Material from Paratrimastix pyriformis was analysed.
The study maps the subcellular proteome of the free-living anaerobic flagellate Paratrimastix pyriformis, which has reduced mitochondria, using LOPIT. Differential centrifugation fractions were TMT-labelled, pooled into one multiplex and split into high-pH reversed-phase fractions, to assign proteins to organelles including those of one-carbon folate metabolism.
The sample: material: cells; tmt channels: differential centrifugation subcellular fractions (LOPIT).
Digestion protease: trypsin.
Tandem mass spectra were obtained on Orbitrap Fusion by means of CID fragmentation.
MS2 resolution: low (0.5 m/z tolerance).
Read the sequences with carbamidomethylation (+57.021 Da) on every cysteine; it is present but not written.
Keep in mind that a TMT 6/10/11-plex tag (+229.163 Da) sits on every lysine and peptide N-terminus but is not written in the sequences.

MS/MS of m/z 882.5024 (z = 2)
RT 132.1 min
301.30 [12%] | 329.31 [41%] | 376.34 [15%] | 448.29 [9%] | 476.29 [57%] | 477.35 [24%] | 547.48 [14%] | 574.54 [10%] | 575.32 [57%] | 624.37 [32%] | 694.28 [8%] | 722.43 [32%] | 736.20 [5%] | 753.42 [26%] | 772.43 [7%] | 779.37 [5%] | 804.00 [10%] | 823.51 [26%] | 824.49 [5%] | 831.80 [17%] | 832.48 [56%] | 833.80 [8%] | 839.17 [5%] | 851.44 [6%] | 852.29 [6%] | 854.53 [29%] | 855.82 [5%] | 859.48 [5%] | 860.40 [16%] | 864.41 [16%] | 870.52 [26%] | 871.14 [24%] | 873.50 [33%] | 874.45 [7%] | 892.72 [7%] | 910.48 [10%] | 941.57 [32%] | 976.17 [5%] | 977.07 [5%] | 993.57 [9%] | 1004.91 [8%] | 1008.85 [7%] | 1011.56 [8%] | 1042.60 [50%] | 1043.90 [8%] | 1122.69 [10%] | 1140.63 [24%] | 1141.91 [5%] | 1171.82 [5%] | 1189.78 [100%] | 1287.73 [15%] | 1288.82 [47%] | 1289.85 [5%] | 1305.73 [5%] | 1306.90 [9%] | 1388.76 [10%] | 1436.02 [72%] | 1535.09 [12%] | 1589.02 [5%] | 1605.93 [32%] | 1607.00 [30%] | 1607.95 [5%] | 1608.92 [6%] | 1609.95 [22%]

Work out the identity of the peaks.
m/z 376.34: y1+
m/z 477.35: y2+
m/z 624.37: y3+
m/z 753.42: y4+
m/z 854.53: y5+
m/z 941.57: y6+
m/z 1042.60: y7+
m/z 1189.78: y8+
m/z 1288.82: y9+
m/z 1436.02: y10+
m/z 329.31: b1+
m/z 476.29: b2+
m/z 575.32: b3+
m/z 722.43: b4+
m/z 823.51: b5+
m/z 910.48: b6+
m/z 1011.56: b7+
m/z 1140.63: b8+
m/z 1287.73: b9+
m/z 1388.76: b10+
m/z 993.57: b7-H2O+
m/z 1122.69: b8-H2O+
m/z 301.30: a1+
m/z 448.29: a2+
m/z 547.48: a3+
m/z 873.50: precursor-H2O++
m/z 824.49: b5+ isotope
m/z 1289.85: y9+ isotope

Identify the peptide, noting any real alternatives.
VFVFTSTEFTK (secure)

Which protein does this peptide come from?
Uncharacterized protein (PAPYR_621, A0ABQ8UU19), residues 123 to 133.

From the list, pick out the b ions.
b1, b2, b3, b4, b5, b6, b7, b8, b9 and b10.

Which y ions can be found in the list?
y1, y2, y3, y4, y5, y6, y7, y8, y9 and y10.

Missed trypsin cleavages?
No, none.